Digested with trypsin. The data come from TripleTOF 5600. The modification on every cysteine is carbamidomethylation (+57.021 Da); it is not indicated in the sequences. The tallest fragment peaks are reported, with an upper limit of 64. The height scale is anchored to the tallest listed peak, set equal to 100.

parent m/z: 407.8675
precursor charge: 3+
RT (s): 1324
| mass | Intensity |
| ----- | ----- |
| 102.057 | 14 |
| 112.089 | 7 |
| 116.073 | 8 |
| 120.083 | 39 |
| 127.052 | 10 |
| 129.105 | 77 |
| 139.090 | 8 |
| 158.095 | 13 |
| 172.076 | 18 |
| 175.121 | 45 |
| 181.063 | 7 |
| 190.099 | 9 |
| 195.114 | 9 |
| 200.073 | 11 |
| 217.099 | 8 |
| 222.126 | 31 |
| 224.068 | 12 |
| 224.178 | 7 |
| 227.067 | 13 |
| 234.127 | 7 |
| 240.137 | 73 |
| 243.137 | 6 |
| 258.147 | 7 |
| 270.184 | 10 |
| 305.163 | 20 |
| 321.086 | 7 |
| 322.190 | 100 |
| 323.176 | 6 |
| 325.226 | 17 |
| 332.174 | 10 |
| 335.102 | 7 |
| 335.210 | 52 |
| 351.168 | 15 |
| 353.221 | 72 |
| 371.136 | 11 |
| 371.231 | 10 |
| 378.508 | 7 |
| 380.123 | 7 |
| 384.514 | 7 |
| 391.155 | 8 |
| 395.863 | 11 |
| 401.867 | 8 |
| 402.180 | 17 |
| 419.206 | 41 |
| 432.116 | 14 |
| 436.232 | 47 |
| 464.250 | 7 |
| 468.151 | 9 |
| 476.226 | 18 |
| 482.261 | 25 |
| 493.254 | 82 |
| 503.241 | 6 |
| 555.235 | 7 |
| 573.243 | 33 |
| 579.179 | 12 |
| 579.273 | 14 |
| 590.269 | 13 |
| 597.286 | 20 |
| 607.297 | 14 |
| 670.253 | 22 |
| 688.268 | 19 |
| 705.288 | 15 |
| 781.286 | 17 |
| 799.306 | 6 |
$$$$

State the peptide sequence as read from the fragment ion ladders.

The precursor at m/z 407.8675, charge 3+, has a neutral mass of 1220.581 Da.

y ions in order from the C-terminus, measured from water plus a proton (19.018):
y1 175.121: +156.103 = R
y2 322.190: +147.069 = F
y3 436.232: +114.042 = N
y4 493.254: +57.022 = G
y5 607.297: +114.043 = N
From the last y ion to the whole peptide (MH+): 614.29 = a stretch that the mass alone does not identify

b ions in order from the N-terminus, measured from a proton (1.007):
b2 258.147: +257.140 = perhaps E + K, or R + T (order unknown)
b3 371.231: +113.084 = L/I

Between the cleavages of b 371.231 and y 607.297, by the precursor mass: 244.07 = perhaps D + E (order unknown)

So far the sequence reads (257.140 Da)L(244.07 Da)NGNFR, with masses in place of the unread parts. I and L are not distinguished.

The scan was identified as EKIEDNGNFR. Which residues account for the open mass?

EK accounts for the 257.140 gap (calc. 257.138).
ED accounts for the 244.07 gap (calc. 244.070).
Calculated mass 1220.579 Da; observed 1220.581 Da.

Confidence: near certain, 99%
Assignments:
- a1, 102.057
- immonium R-17, 112.089
- immonium F, 120.083
- y1-17, 158.095
- y1, 175.121
- b2-18, 240.137
- int IE, 243.137
- b2, 258.147
- y2-17, 305.163
- y2, 322.190
- b3-18, 353.221
- b3, 371.231
- precursor-18^3+, 401.867
- y3-17, 419.206
- y3, 436.232
- y4-17, 476.226
- b4-18, 482.261
- y4, 493.254
- y5-17, 590.269
- b5-18, 597.286
- y5, 607.297
- y6-17, 705.288